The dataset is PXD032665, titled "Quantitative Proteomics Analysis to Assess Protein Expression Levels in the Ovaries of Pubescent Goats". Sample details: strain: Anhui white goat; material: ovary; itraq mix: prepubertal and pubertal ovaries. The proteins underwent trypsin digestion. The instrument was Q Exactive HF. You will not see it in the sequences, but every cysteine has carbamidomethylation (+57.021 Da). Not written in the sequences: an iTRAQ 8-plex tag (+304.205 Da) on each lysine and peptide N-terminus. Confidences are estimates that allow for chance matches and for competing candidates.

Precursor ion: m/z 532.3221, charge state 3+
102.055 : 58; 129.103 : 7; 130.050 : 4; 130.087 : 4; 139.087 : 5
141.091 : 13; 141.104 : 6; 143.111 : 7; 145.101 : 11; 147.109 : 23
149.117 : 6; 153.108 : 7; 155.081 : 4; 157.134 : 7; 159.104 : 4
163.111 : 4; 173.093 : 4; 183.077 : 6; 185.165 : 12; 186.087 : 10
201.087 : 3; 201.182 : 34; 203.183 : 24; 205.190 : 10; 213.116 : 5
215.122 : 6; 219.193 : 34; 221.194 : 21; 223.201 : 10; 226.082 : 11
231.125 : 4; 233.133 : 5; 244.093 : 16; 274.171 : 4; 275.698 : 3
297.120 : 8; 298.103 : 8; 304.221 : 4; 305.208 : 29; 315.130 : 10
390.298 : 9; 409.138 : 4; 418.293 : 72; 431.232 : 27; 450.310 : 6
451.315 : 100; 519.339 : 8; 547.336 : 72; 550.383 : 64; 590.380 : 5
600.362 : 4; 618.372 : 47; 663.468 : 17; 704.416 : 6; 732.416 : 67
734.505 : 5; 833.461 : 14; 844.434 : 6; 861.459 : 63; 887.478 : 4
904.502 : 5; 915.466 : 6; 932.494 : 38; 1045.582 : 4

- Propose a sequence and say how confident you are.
  IEANEALVK (99%)

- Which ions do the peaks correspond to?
  102.055 (E immonium), 173.093 (internal EA-CO), 183.077 (internal EA-H2O), 186.087 (internal AN), 201.087 (internal EA), 226.082 (internal NE-H2O), 244.093 (internal NE), 275.698 (y2++), 297.120 (internal EAN-H2O), 315.130 (internal EAN), 390.298 (a1), 418.293 (b1), 451.315 (y1), 519.339 (a2), 547.336 (b2), 550.383 (y2), 590.380 (a3), 600.362 (b3-H2O), 618.372 (b3), 663.468 (y3), 704.416 (a4), 732.416 (b4), 734.505 (y4), 833.461 (a5), 844.434 (b5-NH3), 861.459 (b5), 904.502 (a6), 915.466 (b6-NH3), 932.494 (b6), 1045.582 (b7)